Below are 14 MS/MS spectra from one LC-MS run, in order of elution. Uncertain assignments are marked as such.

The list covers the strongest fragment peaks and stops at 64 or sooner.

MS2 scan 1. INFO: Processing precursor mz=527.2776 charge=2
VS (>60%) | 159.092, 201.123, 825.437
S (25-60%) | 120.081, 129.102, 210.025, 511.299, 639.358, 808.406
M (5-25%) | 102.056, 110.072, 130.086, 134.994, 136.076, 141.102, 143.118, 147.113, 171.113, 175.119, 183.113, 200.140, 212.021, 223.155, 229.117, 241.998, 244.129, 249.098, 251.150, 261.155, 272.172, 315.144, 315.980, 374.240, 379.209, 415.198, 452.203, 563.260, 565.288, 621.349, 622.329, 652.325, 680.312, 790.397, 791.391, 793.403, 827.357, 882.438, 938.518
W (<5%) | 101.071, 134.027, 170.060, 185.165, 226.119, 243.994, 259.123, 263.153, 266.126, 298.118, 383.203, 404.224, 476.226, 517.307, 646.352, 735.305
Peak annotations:
101.071: immonium Q
110.072: immonium H
129.102: y1-H2O
130.086: y1-NH3
147.113: y1
159.092: immonium W
201.123: a2
223.155: internal HI-CO
229.117: b2
244.129: y2-NH3
251.150: internal HI
261.155: y2
266.126: internal QH
315.144: internal WQ
374.240: y3
379.209: internal QHI
415.198: b3
452.203: internal WQH
511.299: y4
565.288: internal LWQH
622.329: y5-NH3
639.358: y5
652.325: a5
680.312: b5
793.403: b6
808.406: y6-NH3
825.437: y6
938.518: y7
Possible peptides:
#1 DLWQHINK (0.99)
PTMs: none
Calculated mass: 1052.5403 Da
Order not fixed by the main ion series: none

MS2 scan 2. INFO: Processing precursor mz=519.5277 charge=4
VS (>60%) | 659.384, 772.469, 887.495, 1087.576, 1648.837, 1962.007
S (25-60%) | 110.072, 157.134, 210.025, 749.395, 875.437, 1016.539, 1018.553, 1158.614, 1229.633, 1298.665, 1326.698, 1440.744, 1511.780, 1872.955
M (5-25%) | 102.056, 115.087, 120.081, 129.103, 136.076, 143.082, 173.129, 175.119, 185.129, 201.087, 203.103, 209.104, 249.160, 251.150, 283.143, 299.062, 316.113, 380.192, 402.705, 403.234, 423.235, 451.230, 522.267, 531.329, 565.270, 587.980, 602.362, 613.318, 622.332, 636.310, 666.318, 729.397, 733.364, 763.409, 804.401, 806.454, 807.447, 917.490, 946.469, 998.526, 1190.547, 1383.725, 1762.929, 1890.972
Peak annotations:
102.056: immonium E
110.072: immonium H
115.087: internal AA-CO
143.082: internal AA
157.134: a2
175.119: y1
185.129: b2
201.087: internal AE
209.104: internal HA
251.150: internal LH
316.113: internal AED
380.192: internal ELH
403.234: y3
451.230: internal AELH
531.329: y4
587.980: y18+++
602.362: y5
659.384: y6
749.395: b8
772.469: y7
887.495: y8
917.490: b10
998.526: y9-H2O
1016.539: y9
1087.576: y10
1158.614: y11
1326.698: y13
1383.725: y14
1440.744: y15
1511.780: y16
1648.837: y17
1872.955: y19-H2O
1890.972: y19
1962.007: y20
Possible peptides:
#1 LAELHAGGPAAAEDLGAKVER (0.99)
PTMs: none
Calculated mass: 2074.0807 Da
Order not fixed by the main ion series: P9-A10, V19-E20

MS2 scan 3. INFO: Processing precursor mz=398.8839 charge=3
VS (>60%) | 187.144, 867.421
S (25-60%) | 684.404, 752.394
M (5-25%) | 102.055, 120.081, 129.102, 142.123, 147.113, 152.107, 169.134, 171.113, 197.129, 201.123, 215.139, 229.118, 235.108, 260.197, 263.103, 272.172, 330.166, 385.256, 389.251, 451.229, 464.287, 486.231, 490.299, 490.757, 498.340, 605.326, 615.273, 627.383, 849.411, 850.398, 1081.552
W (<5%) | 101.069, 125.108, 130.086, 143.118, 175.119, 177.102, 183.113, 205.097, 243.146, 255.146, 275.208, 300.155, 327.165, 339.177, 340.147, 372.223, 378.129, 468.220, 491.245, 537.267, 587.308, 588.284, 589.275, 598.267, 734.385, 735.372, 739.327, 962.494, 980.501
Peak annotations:
120.081: immonium F
129.102: y1-H2O
130.086: y1-NH3
147.113: y1
187.144: a2
197.129: b2-H2O
201.123: internal LD-CO
215.139: b2
229.118: internal LD
235.108: internal DF-CO
243.146: internal NK
263.103: internal DF
275.208: y2
330.166: internal TLD
372.223: y3-NH3
378.129: internal DFD
389.251: y3
490.299: y4
490.757: y8++
605.326: y5
734.385: y6-H2O
735.372: y6-NH3
752.394: y6
849.411: y7-H2O
850.398: y7-NH3
867.421: y7
962.494: y8-H2O
980.501: y8
1081.552: y9
Possible peptides:
#1 LTLDFDTNKK (0.99)
PTMs: none
Calculated mass: 1193.6292 Da
Order not fixed by the main ion series: none

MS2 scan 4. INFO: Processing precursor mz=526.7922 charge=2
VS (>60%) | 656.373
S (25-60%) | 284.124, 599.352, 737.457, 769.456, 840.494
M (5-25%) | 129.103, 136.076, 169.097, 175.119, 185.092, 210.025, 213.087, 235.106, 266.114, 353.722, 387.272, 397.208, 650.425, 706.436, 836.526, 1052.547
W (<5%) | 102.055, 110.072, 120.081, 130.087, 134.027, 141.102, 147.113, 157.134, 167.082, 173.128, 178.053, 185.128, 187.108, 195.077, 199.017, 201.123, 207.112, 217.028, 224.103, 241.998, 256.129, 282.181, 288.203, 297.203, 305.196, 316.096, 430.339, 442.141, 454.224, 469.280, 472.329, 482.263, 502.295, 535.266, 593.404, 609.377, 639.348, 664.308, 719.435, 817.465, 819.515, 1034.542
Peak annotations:
141.102: internal PA-CO
157.134: internal AL-CO
169.097: internal PA
175.119: y1
185.092: a2
185.128: internal AL
195.077: b2-H2O
213.087: b2
256.129: a3
266.114: b3-H2O
282.181: internal PAL
284.124: b3
288.203: y2
387.272: y3
397.208: b4
469.280: y9++
502.295: y4
599.352: y5
639.348: y6-NH3
656.373: y6
769.456: y7
840.494: y8
Possible peptides:
#1 DPALGPDVIR (0.99)
PTMs: none
Calculated mass: 1051.5662 Da
Order not fixed by the main ion series: none

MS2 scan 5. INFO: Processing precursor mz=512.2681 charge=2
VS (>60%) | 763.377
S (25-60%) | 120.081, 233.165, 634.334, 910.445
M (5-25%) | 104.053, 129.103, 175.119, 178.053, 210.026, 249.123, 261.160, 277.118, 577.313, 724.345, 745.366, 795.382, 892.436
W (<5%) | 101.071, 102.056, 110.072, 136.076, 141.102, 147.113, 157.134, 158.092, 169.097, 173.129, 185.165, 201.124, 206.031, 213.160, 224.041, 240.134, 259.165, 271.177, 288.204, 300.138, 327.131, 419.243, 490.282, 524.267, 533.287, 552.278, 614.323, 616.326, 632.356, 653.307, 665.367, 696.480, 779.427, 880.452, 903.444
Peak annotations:
102.056: immonium E
104.053: immonium M
120.081: immonium F
158.092: y1-NH3
175.119: y1
233.165: a2
249.123: internal FE-CO
261.160: b2
271.177: y2-NH3
277.118: internal FE
288.204: y2
419.243: y3
490.282: y4
577.313: y5
616.326: y6-H2O
634.334: y6
745.366: y7-H2O
763.377: y7
892.436: y8-H2O
910.445: y8
Possible peptides:
#1 IFEGSAMLR (0.99)
PTMs: none
Calculated mass: 1022.5219 Da
Order not fixed by the main ion series: none

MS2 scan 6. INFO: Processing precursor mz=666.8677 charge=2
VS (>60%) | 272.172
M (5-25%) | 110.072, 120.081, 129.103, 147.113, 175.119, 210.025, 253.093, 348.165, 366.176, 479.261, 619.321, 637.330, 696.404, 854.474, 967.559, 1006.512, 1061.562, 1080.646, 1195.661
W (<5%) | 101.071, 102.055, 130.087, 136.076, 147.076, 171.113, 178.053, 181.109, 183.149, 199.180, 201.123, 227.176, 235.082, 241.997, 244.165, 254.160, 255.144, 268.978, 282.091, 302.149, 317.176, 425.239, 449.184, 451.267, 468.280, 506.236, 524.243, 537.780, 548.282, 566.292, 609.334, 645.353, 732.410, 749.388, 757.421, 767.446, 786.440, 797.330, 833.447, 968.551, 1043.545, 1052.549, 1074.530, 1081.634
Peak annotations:
110.072: immonium H
175.119: y1
199.180: internal LL-CO
201.123: internal LS
227.176: internal LL
235.082: b2-H2O
253.093: b2
254.160: y2-H2O
255.144: y2-NH3
272.172: y2
348.165: b3-H2O
366.176: b3
425.239: internal PVID
451.267: a4
479.261: b4
548.282: b5-H2O
566.292: b5
609.334: a6
619.321: b6-H2O
637.330: b6
696.404: y6
767.446: y7
833.447: b8
854.474: y8
967.559: y9
1043.545: b10-H2O
1061.562: b10
1080.646: y10
1195.661: y11
Possible peptides:
#1 HDLLSAPVIDPR (0.99)
PTMs: none
Calculated mass: 1331.7197 Da
Order not fixed by the main ion series: P7-V8, I9-D10

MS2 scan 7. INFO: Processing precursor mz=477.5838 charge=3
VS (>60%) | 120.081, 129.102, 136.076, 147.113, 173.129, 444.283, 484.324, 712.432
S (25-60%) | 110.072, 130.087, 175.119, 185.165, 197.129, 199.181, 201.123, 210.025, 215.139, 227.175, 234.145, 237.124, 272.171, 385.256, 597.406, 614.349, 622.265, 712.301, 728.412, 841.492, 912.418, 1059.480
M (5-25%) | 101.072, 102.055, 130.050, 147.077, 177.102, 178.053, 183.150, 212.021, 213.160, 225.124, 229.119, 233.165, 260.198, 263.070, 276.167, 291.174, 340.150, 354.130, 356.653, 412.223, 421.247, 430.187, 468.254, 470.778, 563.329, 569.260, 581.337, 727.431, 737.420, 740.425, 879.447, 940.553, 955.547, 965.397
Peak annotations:
110.072: immonium H
120.081: immonium F
129.102: y1-H2O
130.087: y1-NH3
147.113: y1
234.145: y2
263.070: b2
291.174: y5++
421.247: y7++
444.283: y4
470.778: y8++
563.329: y5-H2O
581.337: y5
728.412: y6
841.492: y7
940.553: y8
Possible peptides:
#1 M[Oxidation]DDIVIFHPLSK (0.99)
PTMs: oxidation on M1
Calculated mass: 1429.7275 Da
Order not fixed by the main ion series: M1-D2, D3-I4, P9-L10

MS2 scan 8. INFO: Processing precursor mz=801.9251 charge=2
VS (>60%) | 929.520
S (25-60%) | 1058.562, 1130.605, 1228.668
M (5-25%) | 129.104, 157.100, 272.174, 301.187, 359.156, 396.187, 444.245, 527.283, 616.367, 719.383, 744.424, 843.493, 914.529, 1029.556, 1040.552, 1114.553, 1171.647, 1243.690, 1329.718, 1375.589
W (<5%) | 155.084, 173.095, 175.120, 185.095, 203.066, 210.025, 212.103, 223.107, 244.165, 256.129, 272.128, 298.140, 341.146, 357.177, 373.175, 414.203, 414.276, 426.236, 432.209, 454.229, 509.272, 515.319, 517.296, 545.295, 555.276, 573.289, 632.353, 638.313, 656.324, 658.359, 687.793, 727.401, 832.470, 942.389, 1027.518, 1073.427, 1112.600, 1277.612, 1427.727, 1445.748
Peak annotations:
155.084: b2-H2O
173.095: b2
175.120: y1
256.129: b3-H2O
272.174: y2
357.177: b4-H2O
414.203: b5-H2O
432.209: b5
517.296: a6
527.283: b6-H2O
545.295: b6
632.353: y5
656.324: b7-H2O
658.359: internal PISFNV
719.383: y6
832.470: y7
929.520: y8
1040.552: y9-H2O
1058.562: y9
1171.647: y10
1228.668: y11
1329.718: y12
Possible peptides:
#1 ATTTGIEPISFNVPR (0.99)
PTMs: none
Calculated mass: 1601.8413 Da
Order not fixed by the main ion series: A1-T2, F11-V13
Looks chimeric with: GVDSLTDAVQTTLGPK (2+), giving y2 244.165, y3 301.187, b4 359.156, y5 515.319, b6 573.289, y6 616.367, y7 744.424, y8 843.493, y9 914.529, y10 1029.556, y11 1130.605, y12 1243.690, y14 1445.748

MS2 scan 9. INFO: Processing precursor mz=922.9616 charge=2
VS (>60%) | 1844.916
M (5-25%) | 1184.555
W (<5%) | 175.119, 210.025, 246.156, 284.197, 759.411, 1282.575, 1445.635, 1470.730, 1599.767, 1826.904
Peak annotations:
175.119: y1
246.156: y2
284.197: b3
759.411: y6
1282.575: y10-NH3
1445.635: y11-NH3
1470.730: b12
1599.767: b13
1844.916: precursor
Possible peptides:
#1 GLLVYDYFDRVEEAR (0.90)
PTMs: none
Calculated mass: 1843.9105 Da
Order not fixed by the main ion series: G1-L3, V4-D9, R10-E12

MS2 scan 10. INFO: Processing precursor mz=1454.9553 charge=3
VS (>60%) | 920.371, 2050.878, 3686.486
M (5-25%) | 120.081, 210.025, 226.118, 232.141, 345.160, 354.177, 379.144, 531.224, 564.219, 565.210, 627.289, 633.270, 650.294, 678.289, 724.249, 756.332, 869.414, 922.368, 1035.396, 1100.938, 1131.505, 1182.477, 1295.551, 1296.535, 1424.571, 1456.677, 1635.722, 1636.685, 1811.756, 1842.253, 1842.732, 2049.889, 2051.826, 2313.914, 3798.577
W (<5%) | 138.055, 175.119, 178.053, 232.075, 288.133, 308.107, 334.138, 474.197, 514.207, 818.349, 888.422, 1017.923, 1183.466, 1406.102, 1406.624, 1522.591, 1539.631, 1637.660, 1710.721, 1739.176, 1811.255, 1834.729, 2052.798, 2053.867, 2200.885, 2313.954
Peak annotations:
120.081: immonium F
175.119: y1
226.118: internal PQ
232.075: internal C[Carbamidomethyl]A
232.141: y2
308.107: internal FC[Carbamidomethyl]
334.138: b3
345.160: internal C[Carbamidomethyl]AL
354.177: internal PQQ
379.144: internal FC[Carbamidomethyl]A
514.207: internal PQQC[Carbamidomethyl]
531.224: internal QC[Carbamidomethyl]IE
564.219: y5
565.210: b5
627.289: internal PQQC[Carbamidomethyl]I
650.294: a6
678.289: b6
724.249: y6
756.332: internal PQQC[Carbamidomethyl]IE
888.422: b8
920.371: y8
1035.396: y9
1182.477: y10
1295.551: y11
2050.878: y17
Possible peptides:
#1 GEFC[Carbamidomethyl]ALPLGM[Oxidation]C[Carbamidomethyl]GEDRGTC[Carbamidomethyl]TAIPQQC[Carbamidomethyl]IEIFDPVC[Carbamidomethyl]GC[Carbamidomethyl]DGR (0.90)
PTMs: carbamidomethylation on C4, oxidation on M10, carbamidomethylation on C11, carbamidomethylation on C18, carbamidomethylation on C25, carbamidomethylation on C33 and carbamidomethylation on C35
Calculated mass: 4361.8401 Da
Order not fixed by the main ion series: G1-F3, C4-A5, P7-L8, G9-I21, P22-E27, P31-V32, G34-D36

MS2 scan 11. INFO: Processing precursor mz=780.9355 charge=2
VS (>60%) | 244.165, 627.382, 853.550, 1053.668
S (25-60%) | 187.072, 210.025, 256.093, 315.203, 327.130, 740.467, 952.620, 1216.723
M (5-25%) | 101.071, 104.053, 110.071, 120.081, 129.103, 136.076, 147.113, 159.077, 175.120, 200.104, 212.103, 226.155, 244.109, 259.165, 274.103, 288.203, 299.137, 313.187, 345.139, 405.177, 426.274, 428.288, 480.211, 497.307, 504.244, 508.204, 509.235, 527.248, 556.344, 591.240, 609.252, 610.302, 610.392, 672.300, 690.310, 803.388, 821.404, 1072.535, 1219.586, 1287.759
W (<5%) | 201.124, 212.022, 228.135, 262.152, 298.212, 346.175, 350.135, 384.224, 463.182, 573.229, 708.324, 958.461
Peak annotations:
101.071: immonium Q
129.103: y1-H2O
136.076: immonium Y
147.113: y1
159.077: a2
187.072: b2
200.104: internal AQ
201.124: internal TV
226.155: y2-H2O
244.165: y2
256.093: b3-H2O
274.103: b3
298.212: internal LLA
313.187: internal LAQ
315.203: y3
327.130: b4-H2O
345.139: b4
384.224: internal AQIA
426.274: internal LLAQ
428.288: y4
480.211: a5
508.204: b5
556.344: y5
591.240: b6-H2O
609.252: b6
627.382: y6
690.310: b7-H2O
708.324: b7
740.467: y7
803.388: b8-H2O
821.404: b8
853.550: y8
952.620: y9
1053.668: y10
1216.723: y11
1287.759: y12
Possible peptides:
#1 DASAYTVLLAQIAPK (0.99)
PTMs: none
Calculated mass: 1559.8559 Da
Order not fixed by the main ion series: D1-A2

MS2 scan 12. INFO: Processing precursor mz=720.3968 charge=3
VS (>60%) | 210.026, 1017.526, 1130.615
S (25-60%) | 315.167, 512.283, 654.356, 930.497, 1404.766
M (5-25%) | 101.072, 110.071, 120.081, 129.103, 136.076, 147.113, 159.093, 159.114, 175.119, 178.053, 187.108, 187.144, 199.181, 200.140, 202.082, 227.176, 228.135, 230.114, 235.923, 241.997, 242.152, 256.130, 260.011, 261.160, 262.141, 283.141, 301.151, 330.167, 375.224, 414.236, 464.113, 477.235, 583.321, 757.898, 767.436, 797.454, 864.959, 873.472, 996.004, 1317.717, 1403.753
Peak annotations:
101.072: immonium Q
110.071: immonium H
129.103: y1-H2O
136.076: immonium Y
147.113: y1
159.114: a2
187.108: b2
199.181: internal LL-CO
200.140: internal NL-CO
202.082: internal SN
227.176: internal LL
228.135: internal NL
230.114: internal TQ
262.141: y2
283.141: b3-H2O
301.151: b3
315.167: internal SNL
375.224: y3
414.236: b4
512.283: y4
583.321: y5
654.356: y6
757.898: y14-NH3++
767.436: y7
864.959: y16-NH3++
873.472: y16++
930.497: b9
1017.526: y9
1130.615: y10
1403.753: y13
1404.766: y13 13C
Possible peptides:
#1 VSNLLTQSSVLSYLAAHLDK (0.99)
PTMs: none
Calculated mass: 2158.1634 Da
Order not fixed by the main ion series: V1-S2, L5-Q7, S12-Y13

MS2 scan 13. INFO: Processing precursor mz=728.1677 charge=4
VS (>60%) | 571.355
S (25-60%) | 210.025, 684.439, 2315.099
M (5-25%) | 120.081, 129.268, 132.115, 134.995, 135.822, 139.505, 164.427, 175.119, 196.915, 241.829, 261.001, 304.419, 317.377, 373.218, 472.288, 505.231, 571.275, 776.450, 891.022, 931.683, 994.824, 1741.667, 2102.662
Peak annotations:
120.081: immonium F
175.119: y1
373.218: y3
472.288: y4
571.355: y5
684.439: y6
Possible peptides:
#1 TATFGIGILQQIDLAGKDAQALIVVPTR (0.60)

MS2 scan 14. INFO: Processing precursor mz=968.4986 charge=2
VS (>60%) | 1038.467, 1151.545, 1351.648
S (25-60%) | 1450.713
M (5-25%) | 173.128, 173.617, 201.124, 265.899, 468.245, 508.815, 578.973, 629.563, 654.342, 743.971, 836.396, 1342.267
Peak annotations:
173.128: a2
201.124: b2
468.245: b5-H2O
654.342: b7-H2O
836.396: y8
1038.467: y10
1151.545: y11
1351.648: y13
1450.713: y14
Possible peptides:
#1 SLADVVSILAMTMAAEGTR (0.90)
PTMs: none
Calculated mass: 1934.9805 Da
Order not fixed by the main ion series: S1-L2, A3-V5, S7-I8, A10-M11, T12-R19

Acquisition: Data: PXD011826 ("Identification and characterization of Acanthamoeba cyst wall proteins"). Material from Acanthamoeba castellanii str. Neff was analysed. Conditions of this sample: strain: Neff; material: purified mature cyst walls. The enzyme used for digestion was trypsin.